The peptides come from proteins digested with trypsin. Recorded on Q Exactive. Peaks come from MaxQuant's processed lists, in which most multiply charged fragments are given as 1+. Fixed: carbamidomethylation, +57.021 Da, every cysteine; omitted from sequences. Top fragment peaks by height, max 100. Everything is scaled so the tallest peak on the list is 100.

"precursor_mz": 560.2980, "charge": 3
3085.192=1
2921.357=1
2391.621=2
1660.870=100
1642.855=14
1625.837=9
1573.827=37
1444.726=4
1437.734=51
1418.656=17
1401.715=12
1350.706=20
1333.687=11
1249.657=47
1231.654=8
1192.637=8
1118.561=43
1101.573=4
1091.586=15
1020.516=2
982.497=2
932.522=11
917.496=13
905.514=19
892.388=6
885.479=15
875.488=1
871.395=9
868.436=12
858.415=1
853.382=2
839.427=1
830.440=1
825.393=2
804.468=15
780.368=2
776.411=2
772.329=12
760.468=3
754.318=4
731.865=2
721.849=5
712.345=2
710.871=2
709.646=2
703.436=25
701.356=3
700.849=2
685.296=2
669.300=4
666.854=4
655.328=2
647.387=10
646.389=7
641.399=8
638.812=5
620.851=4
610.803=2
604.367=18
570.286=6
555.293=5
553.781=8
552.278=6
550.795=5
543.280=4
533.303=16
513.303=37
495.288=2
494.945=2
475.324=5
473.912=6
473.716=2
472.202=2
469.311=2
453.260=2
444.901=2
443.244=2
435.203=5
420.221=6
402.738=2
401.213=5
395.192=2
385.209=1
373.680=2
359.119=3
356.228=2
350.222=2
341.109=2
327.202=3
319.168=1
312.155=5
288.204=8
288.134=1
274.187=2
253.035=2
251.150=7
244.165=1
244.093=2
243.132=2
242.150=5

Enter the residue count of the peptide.
A total of 15 residues.

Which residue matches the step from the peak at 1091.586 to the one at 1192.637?
Taking the difference yields 101.051, in agreement with threonine (T), residue mass 101.048.

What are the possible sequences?
QLSTGTWTYKPPTAK
Confidence in the match: 99%

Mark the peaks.
b2+: 242.15
b3-NH3+: 312.16
y7++: 402.74
y8++: 453.26
y5-H2O+: 495.29
y5+: 513.30
b6-H2O+: 570.29
y6+: 641.40
y12-H2O++: 666.85
y13-NH3++: 710.87
y7+: 804.47
y8+: 905.51
y9+: 1091.59
y10+: 1192.64
y11-H2O+: 1231.65
y11+: 1249.66
y12-NH3+: 1333.69
y12+: 1350.71
y13+: 1437.73
b13-NH3+: 1444.73

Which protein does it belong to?
Aldehyde oxidase/xanthine dehydrogenase second molybdopterin binding domain-containing protein (NEMVEDRAFT_v1g72086, A7SYC2), residues 116 to 130.